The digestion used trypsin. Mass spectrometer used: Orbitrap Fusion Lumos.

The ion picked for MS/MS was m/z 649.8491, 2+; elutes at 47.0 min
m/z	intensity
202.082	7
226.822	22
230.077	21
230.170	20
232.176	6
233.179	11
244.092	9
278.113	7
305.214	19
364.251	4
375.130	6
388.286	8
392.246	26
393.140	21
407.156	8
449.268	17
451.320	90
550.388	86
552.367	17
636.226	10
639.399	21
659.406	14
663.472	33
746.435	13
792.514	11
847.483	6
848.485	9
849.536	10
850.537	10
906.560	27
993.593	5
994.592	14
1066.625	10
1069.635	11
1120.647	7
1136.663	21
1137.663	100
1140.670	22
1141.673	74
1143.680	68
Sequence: NDYNEIVK(+304.21)
Match probability: 99%
Competing matches: none found
Calculated mass: 1297.6839 Da; Precursor error: -0.2 ppm; Share of listed intensity explained: 37%; Bonds covered: 6 of 7; Protein's organism: Bdellovibrio bacteriovorus; Order not fixed by the main ion series: N1-D2
What each peak is: y(1) (451.320); y(2) (550.388); y(3) (663.472); y(4) (792.514); y(5) (906.560); b(2) (230.077); b(3) (393.140); b(5) (636.226); b(3)-H2O (375.130); a(2) (202.082); int. YNE (407.156); whole tag (305.214)